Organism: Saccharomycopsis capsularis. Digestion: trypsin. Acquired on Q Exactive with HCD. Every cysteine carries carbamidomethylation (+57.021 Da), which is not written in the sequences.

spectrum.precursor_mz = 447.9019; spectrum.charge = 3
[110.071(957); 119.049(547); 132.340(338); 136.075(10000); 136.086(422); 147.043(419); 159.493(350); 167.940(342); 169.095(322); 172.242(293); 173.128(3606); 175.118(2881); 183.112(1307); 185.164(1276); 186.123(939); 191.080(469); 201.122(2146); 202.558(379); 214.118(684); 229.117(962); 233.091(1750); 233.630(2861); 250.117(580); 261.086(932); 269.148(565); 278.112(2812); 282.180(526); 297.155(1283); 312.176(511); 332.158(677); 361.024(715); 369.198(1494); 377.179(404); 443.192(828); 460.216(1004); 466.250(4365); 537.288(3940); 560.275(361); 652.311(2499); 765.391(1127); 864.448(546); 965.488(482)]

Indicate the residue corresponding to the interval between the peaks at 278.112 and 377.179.
The spacing comes out at 99.067. That corresponds to valine (V), residue mass 99.068.

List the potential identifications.
YNVTVIDAPGHR - secure

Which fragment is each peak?
110.071 H immonium | 136.075 Y immonium | 169.095 int. AP | 173.128 int. VT-CO | 175.118 y1 | 183.112 int. VT-H2O | 186.123 int. NV-CO | 201.122 int. VT | 214.118 int. NV | 229.117 int. ID | 233.630 y4++ | 250.117 a2 | 261.086 b2-NH3 | 269.148 y5++ | 278.112 b2 | 312.176 y2 | 369.198 y3 | 377.179 b3 | 460.216 b4-H2O | 466.250 y4 | 537.288 y5 | 560.275 b5-NH3 | 652.311 y6 | 765.391 y7

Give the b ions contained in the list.
b2 and b3.

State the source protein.
Elongation factor 1-alpha (DASC09_009800, A0AAV5QFD5, Saccharomycopsis crataegensis), residues 85 to 96.

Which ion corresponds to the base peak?
Peak at m/z 136.075, assigned Y immonium: the immonium ion of tyrosine.